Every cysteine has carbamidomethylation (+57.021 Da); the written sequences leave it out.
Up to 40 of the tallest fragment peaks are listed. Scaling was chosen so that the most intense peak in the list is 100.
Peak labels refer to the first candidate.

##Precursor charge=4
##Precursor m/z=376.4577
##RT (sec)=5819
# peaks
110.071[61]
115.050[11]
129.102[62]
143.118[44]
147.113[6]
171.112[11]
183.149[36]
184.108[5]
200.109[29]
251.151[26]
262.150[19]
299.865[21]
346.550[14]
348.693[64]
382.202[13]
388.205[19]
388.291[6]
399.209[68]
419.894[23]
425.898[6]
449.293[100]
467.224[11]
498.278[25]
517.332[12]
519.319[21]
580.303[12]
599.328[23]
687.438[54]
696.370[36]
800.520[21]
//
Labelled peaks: 262.150 y2+ +SR, 399.209 y3+ +H, 200.109 y3++, 498.278 y4+ +V, 599.328 y5+ +T, 348.693 y6++ +P, 388.205 y10+++, 425.898 y11+++ +L, 115.050 b2+ +GG, 143.118 int. GL-CO, 171.112 int. GL, 251.151 int. LH, 467.224 int. LHTD, 110.071 imm. H
ID: GGLLHTDLPTVHSR [0.99]
Elemental formula: C65H107N21O20; Protein: Dihydroxy-acid dehydratase (ilvD, Q88CQ2); Taxon: Pseudomonas putida

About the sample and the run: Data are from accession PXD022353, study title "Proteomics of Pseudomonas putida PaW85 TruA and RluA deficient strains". The material is from Pseudomonas putida KT2440. Recorded for this sample: strain: PaW85 (KT2440 isogenic); material: whole cells; genotype: wild type; medium: M9 glucose + casamino acids; time: mid-log phase. Enzyme used for proteolysis: trypsin. Data were collected on LTQ Orbitrap XL.